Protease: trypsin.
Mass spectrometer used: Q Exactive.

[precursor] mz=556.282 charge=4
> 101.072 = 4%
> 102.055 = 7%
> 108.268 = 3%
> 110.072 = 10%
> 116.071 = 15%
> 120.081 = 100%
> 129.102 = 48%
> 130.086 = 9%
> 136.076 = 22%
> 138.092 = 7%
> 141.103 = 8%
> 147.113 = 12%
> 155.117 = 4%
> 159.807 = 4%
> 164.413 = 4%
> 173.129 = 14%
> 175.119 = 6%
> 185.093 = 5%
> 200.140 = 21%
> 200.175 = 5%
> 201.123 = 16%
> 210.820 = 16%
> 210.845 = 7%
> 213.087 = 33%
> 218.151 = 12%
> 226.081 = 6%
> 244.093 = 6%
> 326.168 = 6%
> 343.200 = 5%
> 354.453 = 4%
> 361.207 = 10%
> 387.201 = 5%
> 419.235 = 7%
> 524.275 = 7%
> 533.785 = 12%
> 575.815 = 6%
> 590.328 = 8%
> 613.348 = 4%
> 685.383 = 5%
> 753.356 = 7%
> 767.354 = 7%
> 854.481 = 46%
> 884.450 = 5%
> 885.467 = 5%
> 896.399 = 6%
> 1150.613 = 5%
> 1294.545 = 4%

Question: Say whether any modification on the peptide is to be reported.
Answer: Yes. Modification list: methylation on E17.

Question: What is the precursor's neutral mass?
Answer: 2221.099 Da, where the mass equals 4 times (m/z − 1.00728).

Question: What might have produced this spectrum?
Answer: KGVRGDIQPDLFENEYE[Methyl]AK (0.90)

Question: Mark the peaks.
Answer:
147.113	y1
218.151	y2
361.207	y3
524.275	y4
767.354	y6
896.399	y7
613.348	b6
854.481	b8
533.785	b10²⁺
590.328	b11²⁺
129.102	y1-H2O
130.086	y1-NH3
200.140	y2-H2O
201.123	y2-NH3
343.200	y3-H2O
419.235	b8-NH3²⁺
185.093	int. PD-CO
213.087	int. PD
226.081	int. EN-H2O
244.093	int. EN
101.072	imm Q
102.055	imm E
120.081	imm F
136.076	imm Y

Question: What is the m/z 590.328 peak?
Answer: The signal at m/z 590.328 corresponds to b11²⁺, namely the first 11 residues (KGVRGDIQPDL), charge 2+.

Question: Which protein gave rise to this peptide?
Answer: Glycine--tRNA ligase beta subunit (glyS, P54381), residues 583 to 601.